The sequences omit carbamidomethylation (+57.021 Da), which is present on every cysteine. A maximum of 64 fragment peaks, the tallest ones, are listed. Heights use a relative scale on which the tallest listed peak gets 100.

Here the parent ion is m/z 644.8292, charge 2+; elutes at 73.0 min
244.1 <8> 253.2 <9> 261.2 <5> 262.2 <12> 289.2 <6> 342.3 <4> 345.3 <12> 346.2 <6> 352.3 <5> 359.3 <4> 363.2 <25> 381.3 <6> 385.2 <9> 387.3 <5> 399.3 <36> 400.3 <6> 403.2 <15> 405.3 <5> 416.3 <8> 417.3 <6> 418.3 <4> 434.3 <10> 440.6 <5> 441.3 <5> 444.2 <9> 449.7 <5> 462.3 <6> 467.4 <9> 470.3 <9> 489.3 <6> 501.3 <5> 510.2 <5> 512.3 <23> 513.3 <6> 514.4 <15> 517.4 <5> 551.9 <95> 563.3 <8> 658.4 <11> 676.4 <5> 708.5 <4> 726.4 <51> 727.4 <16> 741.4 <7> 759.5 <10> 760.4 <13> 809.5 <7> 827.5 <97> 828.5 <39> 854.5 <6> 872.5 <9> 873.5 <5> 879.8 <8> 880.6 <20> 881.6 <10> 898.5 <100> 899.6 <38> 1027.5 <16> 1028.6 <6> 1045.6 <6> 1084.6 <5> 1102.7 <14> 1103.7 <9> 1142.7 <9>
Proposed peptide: GEGFATLTIHDK
Probability correct: 99%
Mods: none | Molecular formula: C57H89N15O19 | Precursor mass error: -1.6 ppm | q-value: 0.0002 | Protein match: Pilus assembly protein (B9G79_17715, A0A1Z3NCW1) | Location: 94-105 | Organism: Bdellovibrio bacteriovorus | Measured neutral mass: 1287.644 Da | Order taken from the database: G1-E2
Interpreted peaks:
244.1 <8>[none] 253.2 <9>[none] 261.2 <5>[none] 262.2 <12>[y_2] 289.2 <6>[none] 342.3 <4>[none] 345.3 <12>[none] 346.2 <6>[none] 352.3 <5>[none] 359.3 <4>[none] 363.2 <25>[a_4] 381.3 <6>[y_3-H2O] 385.2 <9>[none] 387.3 <5>[none] 399.3 <36>[y_3] 400.3 <6>[y_3+i] 403.2 <15>[none] 405.3 <5>[none] 416.3 <8>[none] 417.3 <6>[none] 418.3 <4>[none] 434.3 <10>[a_5] 440.6 <5>[none] 441.3 <5>[none] 444.2 <9>[b_5-H2O] 449.7 <5>[none] 462.3 <6>[b_5] 467.4 <9>[none] 470.3 <9>[none] 489.3 <6>[none] 501.3 <5>[none] 510.2 <5>[none] 512.3 <23>[y_4] 513.3 <6>[y_4+i] 514.4 <15>[b_10^2 or y_9-H2O^2] 517.4 <5>[none] 551.9 <95>[y_10^2] 563.3 <8>[b_6] 658.4 <11>[b_7-H2O] 676.4 <5>[b_7] 708.5 <4>[y_6-H2O] 726.4 <51>[y_6] 727.4 <16>[y_6+i] 741.4 <7>[none] 759.5 <10>[b_8-H2O] 760.4 <13>[none] 809.5 <7>[y_7-H2O] 827.5 <97>[y_7] 828.5 <39>[y_7+i] 854.5 <6>[none] 872.5 <9>[b_9-H2O] 873.5 <5>[b_9-H2O+i] 879.8 <8>[none] 880.6 <20>[y_8-H2O] 881.6 <10>[none] 898.5 <100>[y_8] 899.6 <38>[y_8+i] 1027.5 <16>[b_10] 1028.6 <6>[none] 1045.6 <6>[y_9] 1084.6 <5>[y_10-H2O] 1102.7 <14>[y_10] 1103.7 <9>[y_10+i] 1142.7 <9>[b_11]

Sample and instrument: Experimental condition: organism: Bdellovibrio bacteriovorus; material: cells; extract: sucrose gradient top fraction (soluble cytosolic proteins); method: LTQ Orbitrap Velos, CID, 120 min stepped gradient. Protease used: trypsin. Precursor fragmentation: CID. Fragment tolerance: 0.5 m/z.